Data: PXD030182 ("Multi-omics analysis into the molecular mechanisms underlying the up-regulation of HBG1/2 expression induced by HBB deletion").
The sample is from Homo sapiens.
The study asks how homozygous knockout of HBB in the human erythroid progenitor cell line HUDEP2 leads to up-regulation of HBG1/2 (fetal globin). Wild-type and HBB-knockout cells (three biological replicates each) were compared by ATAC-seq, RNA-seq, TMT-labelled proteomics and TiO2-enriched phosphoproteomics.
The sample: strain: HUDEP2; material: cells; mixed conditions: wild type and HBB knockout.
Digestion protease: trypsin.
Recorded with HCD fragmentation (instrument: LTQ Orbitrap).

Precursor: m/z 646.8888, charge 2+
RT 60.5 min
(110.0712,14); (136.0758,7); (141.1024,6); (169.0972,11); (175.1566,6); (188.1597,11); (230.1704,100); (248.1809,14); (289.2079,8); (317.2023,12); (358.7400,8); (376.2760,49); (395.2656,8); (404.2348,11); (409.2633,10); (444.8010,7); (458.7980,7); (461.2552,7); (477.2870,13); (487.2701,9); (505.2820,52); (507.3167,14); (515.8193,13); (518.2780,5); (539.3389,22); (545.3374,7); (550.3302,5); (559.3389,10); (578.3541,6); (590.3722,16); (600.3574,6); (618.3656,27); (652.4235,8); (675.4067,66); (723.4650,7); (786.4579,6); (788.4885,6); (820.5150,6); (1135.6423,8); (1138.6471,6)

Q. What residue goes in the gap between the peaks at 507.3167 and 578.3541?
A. The spacing comes out at 71.0374. That corresponds to alanine (A), residue mass 71.0371.

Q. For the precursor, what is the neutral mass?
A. The expression (m/z − 1.00728) × 2 evaluates to 1291.763 Da.

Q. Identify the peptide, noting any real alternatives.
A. [TMT6plex]-SSTIPAMK[TMT6plex] [secure, 99%]

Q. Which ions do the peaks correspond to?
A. {"int(PA-CO)": 141.1024, "int(PA)": 169.0972, "cleaved tag": 230.1704, "a1": 289.2079, "b1": 317.2023, "y1": 376.2760, "b2": 404.2348, "a3": 477.2870, "b3-H2O": 487.2701, "b3": 505.2820, "y2": 507.3167, "y3": 578.3541, "a4": 590.3722, "b4-H2O": 600.3574, "b4": 618.3656, "y4": 675.4067, "b6": 786.4579, "y5": 788.4885}

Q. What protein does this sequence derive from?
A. Transcriptional regulator Kaiso (ZBTB33, Q86T24), residues 604 to 611.